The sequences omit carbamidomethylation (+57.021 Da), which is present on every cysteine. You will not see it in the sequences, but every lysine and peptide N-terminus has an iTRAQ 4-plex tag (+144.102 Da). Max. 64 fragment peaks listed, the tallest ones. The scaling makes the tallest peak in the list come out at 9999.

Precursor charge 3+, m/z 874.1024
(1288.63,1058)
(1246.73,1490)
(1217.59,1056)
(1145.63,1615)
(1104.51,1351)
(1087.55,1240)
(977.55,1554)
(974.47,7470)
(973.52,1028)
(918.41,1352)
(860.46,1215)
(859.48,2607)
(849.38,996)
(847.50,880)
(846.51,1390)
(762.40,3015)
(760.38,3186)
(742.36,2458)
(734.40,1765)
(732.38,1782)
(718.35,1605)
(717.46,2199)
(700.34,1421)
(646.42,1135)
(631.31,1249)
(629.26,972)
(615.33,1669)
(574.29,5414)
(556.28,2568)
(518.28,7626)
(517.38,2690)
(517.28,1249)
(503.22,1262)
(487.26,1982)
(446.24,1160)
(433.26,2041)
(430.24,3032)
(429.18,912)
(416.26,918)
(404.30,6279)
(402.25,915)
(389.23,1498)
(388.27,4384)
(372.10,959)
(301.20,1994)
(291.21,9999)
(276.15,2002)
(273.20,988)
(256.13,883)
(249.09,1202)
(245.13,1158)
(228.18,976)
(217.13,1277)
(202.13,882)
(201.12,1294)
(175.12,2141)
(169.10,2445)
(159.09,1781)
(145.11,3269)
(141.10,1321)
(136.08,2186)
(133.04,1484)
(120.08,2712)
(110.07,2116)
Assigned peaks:
Imm-C(cam)	133.04
int PA-CO	141.10
cleaved tag	145.11
Imm-W	159.09
int PA	169.10
b1	202.13
a2	273.20
y1	291.21
b2	301.20
a3	402.25
y2	404.30
int PAME	429.18
b3	430.24
b4	487.26
y3	517.38
b5-H2O	556.28
b5	574.29
int PAMEAE	629.26
y4	646.42
y5	717.46
a6	732.38
b6-H2O	742.36
b6	760.38
y6	846.51
b8	974.47
y7	977.55
b9	1087.55
y9	1145.63
Top hit: GVEGSWVDICNNPAMEAEILK
Confidence: 99%
Molecular formula: C108[13C]6H182N28[15N]2O36S2
Mass error: -2.4 ppm
Share of listed intensity explained: 54%
Backbone bonds with an ion: 16 of 20
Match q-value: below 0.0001
From protein: Long-chain-fatty-acid--CoA ligase 4 (Acsl4, Q9QUJ7)

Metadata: Taxon: Mus musculus. Conditions of this sample: material: sperm; itraq mix: Cmtm4 knockout and wild type. Digestion was done with trypsin. MS used: Q Exactive.